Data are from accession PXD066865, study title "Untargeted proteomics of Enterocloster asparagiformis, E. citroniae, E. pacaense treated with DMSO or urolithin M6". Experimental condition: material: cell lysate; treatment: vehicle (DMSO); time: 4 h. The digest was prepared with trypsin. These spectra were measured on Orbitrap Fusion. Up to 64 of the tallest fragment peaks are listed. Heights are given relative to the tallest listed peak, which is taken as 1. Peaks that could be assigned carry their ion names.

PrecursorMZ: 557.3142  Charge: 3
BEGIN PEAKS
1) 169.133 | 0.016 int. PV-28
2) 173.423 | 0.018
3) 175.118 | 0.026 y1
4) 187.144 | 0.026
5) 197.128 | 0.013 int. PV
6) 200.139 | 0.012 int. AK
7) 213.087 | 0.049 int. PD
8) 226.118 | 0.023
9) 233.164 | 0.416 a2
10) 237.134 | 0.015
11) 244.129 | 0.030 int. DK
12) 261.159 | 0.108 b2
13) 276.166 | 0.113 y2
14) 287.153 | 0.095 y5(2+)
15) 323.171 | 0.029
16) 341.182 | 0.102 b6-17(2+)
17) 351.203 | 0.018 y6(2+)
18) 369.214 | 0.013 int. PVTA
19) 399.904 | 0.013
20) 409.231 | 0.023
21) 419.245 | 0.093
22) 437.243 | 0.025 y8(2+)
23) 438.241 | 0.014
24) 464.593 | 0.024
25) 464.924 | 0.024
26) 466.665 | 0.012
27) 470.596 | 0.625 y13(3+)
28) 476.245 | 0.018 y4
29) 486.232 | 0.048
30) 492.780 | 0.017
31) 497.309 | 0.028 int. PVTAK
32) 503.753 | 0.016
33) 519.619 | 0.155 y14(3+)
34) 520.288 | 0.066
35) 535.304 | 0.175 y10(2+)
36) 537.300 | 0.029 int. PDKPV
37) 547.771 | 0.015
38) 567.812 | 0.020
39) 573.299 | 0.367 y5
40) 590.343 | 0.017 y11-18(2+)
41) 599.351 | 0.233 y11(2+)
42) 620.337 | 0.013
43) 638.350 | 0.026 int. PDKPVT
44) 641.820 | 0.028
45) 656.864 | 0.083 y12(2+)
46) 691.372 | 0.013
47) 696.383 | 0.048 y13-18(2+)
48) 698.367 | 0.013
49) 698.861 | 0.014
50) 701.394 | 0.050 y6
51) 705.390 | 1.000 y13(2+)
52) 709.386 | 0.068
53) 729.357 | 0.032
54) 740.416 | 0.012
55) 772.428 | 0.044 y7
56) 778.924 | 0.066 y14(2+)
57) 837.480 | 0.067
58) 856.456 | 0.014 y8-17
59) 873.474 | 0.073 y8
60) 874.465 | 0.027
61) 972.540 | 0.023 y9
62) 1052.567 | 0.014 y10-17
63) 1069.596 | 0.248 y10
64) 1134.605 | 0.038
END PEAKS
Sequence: IFPDKPVTAKPAETR
Chance of being right: 99%
Mods: none | Mass error: +0.5 ppm | Share of listed intensity explained: 84% | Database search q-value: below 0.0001 | Observed mass: 1668.921 Da | Stretches of unproven order: A12-E13